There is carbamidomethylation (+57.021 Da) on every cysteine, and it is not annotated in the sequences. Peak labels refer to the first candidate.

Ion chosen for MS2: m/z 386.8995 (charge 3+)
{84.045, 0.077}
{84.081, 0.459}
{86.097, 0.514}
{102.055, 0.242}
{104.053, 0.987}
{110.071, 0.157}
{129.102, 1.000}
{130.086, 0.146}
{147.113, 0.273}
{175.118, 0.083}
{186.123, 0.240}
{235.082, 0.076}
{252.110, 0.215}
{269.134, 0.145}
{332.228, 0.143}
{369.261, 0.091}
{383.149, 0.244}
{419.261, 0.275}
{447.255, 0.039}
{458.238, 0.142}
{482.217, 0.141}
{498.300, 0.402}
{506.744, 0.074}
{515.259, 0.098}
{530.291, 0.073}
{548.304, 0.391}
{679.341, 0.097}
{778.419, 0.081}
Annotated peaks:
147.113: y1
332.228: y3
447.255: y4
548.304: y5
369.261: b3
498.300: b4
129.102: y1-H2O
130.086: y1-NH3
530.291: y5-H2O
84.045: Imm-E-H2O
84.081: Imm-K-NH3
86.097: Imm-L/I
102.055: Imm-E
Match: RVLELTDGKK
Assignment confidence: 99%
Modified residues: none
Chemical formula: C50H91N15O16
Explained intensity: 56%
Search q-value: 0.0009
Measured neutral mass: 1157.677 Da
Order not shown by the fragments: R1-L3, G8-K9

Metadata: Taxon: Pseudomonas putida KT2440. Sample conditions: strain: PaW85 (KT2440 isogenic); material: whole cells; genotype: truA deletion; medium: M9 glucose + casamino acids; time: mid-log phase. Enzyme used for proteolysis: trypsin. Tandem mass spectra were obtained on LTQ Orbitrap XL.